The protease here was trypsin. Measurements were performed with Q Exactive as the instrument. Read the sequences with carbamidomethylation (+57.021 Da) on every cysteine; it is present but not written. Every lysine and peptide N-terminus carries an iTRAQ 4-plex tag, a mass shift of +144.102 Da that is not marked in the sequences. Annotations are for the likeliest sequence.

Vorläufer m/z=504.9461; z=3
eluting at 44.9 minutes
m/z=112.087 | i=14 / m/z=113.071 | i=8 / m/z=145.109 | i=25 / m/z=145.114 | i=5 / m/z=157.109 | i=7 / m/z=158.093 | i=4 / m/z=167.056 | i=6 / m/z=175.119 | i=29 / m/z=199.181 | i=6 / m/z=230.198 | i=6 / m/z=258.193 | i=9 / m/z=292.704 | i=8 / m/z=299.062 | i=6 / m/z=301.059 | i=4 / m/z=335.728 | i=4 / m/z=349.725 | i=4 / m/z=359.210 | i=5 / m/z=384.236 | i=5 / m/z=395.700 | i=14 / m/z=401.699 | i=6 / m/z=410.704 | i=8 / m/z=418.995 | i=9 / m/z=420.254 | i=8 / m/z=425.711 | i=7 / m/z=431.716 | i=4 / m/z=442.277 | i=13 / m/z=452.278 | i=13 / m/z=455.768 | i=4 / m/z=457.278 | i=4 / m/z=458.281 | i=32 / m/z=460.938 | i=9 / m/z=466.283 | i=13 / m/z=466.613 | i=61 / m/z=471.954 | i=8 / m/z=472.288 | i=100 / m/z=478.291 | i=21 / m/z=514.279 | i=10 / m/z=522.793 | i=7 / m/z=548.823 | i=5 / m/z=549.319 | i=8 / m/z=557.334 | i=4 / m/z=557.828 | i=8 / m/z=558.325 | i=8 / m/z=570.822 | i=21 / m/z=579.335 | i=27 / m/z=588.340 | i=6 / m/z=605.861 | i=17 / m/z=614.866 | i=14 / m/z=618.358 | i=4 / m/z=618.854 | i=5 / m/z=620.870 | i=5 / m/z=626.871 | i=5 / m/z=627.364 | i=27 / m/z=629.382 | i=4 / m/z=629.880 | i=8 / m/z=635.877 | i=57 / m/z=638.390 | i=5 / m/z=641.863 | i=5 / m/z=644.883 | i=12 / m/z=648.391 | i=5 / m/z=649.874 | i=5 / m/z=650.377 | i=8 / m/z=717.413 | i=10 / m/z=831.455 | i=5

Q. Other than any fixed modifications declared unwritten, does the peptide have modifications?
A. Yes, this peptide carries phosphorylation on S6.

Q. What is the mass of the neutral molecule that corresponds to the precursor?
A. 1511.816 Da [(m/z − 1.00728) × 3].

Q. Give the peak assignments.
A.
- 175.119: y1 +R
- 648.391: y4 +NSK
- 258.193: b1 +L
- 292.704: b4++ +LGR
- 349.725: b5++ +N
- 157.109: y1-H2O
- 158.093: y1-NH3
- 717.413: y5-H3PO4
- 359.210: y5-H3PO4++
- 831.455: y6-H3PO4
- 522.793: y8-H3PO4++
- 579.335: y9-H3PO4++
- 384.236: b6-H3PO4++
- 620.870: b9-H3PO4++
- 230.198: a1
- 472.288: p-H3PO4+++
- 112.087: R-NH3 immonium
- 145.109: intact tag

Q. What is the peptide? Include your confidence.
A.
1. LLGRNS(ph)NSKR | probable

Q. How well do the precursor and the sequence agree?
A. Calculation gives m/z 504.9465, hence an error of -0.8 ppm.

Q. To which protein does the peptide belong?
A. Cold shock domain-containing protein E1 (Csde1, Q91W50), residues 509 to 518.

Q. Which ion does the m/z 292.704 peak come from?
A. mz=292.704; ion=b4++; description=the first 4 residues (LLGR), charge 2+

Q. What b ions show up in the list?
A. b1, b4 and b5.